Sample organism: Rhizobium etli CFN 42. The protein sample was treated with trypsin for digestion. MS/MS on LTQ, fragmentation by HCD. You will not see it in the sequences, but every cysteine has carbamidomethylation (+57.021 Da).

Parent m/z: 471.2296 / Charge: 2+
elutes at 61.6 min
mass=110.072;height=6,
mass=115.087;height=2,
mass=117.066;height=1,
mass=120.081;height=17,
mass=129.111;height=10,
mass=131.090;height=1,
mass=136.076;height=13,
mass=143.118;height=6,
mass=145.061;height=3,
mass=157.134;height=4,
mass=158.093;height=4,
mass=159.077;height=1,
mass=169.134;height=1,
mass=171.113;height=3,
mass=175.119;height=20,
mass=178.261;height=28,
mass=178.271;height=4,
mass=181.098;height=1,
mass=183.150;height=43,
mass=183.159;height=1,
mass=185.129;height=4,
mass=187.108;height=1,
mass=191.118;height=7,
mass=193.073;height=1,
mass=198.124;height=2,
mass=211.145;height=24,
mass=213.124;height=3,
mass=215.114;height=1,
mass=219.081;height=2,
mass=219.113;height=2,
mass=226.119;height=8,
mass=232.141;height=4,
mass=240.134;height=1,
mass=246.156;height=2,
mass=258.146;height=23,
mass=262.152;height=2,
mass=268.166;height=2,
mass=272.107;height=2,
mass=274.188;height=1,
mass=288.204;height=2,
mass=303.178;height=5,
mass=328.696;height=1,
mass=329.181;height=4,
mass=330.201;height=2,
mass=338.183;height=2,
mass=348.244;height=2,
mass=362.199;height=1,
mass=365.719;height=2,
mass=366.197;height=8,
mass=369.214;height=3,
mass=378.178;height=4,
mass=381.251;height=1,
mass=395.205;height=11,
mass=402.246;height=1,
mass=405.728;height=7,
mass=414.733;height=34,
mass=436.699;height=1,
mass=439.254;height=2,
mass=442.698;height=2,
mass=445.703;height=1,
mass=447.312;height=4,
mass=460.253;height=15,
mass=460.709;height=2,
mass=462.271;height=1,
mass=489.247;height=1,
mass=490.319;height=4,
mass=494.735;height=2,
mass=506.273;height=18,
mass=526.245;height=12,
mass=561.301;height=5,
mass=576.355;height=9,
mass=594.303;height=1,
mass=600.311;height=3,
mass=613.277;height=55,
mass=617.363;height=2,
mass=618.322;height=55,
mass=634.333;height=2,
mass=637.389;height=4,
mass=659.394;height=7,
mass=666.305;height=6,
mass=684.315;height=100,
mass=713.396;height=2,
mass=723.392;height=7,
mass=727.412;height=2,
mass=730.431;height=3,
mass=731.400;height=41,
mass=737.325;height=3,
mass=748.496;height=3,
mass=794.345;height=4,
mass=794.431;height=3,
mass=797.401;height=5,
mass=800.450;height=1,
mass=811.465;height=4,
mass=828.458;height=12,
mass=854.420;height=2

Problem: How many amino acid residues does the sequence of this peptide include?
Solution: The peptide has 9 residues.

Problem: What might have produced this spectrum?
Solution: SGIASMYGR (0.99)

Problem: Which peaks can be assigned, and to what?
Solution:
mz,ion
117.066,a2+
136.076,imm. Y
145.061,b2+
158.093,y1-NH3+
175.119,y1+
215.114,y2-NH3+
232.141,y2+
240.134,b3-H2O+
258.146,b3+
329.181,b4+
378.178,y3-NH3+
395.205,y3+
526.245,y4+
613.277,y5+
666.305,y6-H2O+
684.315,y6+
797.401,y7+
854.420,y8+

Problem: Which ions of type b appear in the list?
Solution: b2, b3 and b4.

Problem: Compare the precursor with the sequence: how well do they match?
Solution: With a calculated m/z of 471.2291, the error comes to +1.1 ppm.